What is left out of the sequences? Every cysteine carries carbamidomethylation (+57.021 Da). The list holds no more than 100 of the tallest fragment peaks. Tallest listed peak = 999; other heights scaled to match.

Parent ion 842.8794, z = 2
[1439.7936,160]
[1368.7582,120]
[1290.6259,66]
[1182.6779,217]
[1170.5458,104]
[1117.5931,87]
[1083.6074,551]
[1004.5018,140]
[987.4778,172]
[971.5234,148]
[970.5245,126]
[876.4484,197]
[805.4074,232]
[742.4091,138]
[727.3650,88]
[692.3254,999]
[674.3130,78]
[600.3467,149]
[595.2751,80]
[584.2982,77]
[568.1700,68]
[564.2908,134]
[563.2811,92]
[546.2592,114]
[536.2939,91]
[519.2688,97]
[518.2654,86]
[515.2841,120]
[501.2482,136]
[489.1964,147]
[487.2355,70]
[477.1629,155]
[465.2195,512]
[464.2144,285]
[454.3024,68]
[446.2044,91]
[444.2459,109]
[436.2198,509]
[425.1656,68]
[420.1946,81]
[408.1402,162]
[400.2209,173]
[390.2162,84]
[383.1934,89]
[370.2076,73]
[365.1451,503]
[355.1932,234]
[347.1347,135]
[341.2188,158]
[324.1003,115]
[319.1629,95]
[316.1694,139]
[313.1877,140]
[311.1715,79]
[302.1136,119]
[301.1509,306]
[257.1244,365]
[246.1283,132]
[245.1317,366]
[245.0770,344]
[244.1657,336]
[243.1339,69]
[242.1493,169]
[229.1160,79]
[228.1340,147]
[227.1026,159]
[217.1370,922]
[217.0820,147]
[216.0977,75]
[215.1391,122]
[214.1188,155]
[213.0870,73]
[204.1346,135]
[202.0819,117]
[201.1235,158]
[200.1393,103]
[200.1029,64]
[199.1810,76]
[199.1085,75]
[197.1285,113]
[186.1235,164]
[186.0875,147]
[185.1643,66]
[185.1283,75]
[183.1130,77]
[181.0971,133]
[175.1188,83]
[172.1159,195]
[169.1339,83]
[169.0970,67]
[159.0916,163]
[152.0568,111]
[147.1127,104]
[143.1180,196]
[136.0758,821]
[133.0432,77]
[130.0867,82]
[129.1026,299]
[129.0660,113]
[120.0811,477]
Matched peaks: 147.1127 [y1 +K]; 204.1346 [y2 +G]; 319.1629 [y3 +D]; 595.2751 [y5 +EF]; 692.3254 [y6 +P]; 805.4074 [y7 +L]; 876.4484 [y8 +A]; 1004.5018 [y9 +Q]; 1117.5931 [y10 +I]; 245.0770 [b2 +DE]; 408.1402 [b3 +Y]; 568.1700 [b4 +C]; 129.1026 [y1-H2O]; 130.0867 [y1-NH3]; 186.1235 [y2-H2O]; 301.1509 [y3-H2O]; 674.3130 [y6-H2O]; 987.4778 [y9-NH3]; 217.0820 [a2]; 313.1877 [int. IQA]; 489.1964 [int. PEFD]; 120.0811 [imm F]; 133.0432 [imm C(cam)]; 136.0758 [imm Y]
Assignment: DEYCIQALPEFDGK [99%]
Modified residues: only the fixed ones; Chemical formula: C74H109N17O26S; Error: -0.5 ppm; Measured neutral mass: 1683.744 Da; Peptide ends: one end was not made by the enzyme; Order taken from the database: D1-E2, E10-F11

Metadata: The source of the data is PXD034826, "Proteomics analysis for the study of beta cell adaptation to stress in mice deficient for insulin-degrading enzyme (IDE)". Organism: Mus musculus. Digestion: trypsin. Measurements were performed with timsTOF as the instrument. The software merged each recognised isotope cluster into one peak at charge 1.